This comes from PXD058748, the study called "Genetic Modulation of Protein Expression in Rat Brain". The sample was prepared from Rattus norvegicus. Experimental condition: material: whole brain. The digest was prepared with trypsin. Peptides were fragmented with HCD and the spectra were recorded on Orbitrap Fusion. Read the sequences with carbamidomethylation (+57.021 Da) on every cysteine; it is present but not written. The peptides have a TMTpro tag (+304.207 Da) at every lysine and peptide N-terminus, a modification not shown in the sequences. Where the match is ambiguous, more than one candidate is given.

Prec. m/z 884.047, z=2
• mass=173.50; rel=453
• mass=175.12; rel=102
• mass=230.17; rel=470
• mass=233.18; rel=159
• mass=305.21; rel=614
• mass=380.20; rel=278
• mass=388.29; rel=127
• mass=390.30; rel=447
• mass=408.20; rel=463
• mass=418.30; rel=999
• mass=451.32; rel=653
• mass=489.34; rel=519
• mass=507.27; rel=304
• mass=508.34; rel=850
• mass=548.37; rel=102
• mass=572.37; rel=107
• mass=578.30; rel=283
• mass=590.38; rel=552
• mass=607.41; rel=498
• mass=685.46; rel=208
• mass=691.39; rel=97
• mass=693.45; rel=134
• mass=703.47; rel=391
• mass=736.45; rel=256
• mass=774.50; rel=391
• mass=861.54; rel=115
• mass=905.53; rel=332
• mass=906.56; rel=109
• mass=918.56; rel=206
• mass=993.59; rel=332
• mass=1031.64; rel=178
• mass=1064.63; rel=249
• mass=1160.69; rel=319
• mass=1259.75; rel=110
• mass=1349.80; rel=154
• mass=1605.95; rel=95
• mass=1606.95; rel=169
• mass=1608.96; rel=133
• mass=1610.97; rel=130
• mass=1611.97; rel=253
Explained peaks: {"tag ion": 305.21, "a1": 390.30, "b1": 418.30, "y1": 451.32, "b2": 489.34, "y2": 508.34, "b3-18": 572.37, "b3": 590.38, "y3": 607.41, "b4-18": 685.46, "b4": 703.47, "y4": 736.45, "b5": 774.50, "b6": 861.54, "y6": 906.56, "b7": 918.56, "y7": 993.59, "b8": 1031.64, "y8": 1064.63, "b9": 1160.69, "b10": 1259.75, "y11": 1349.80}
Sequences that fit:
1. IATLASGLEVGK: 99%
Chemical formula: C67[13C]14H141N15[15N]4O23
Calculated monoisotopic mass: 1766.0799 Da
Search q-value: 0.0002
Protein: Sodium/potassium-transporting ATPase subunit alpha-3 (Atp1a3, P06687)
Position in protein: 260-271
Species: Rattus norvegicus
Observed mass: 1766.079 Da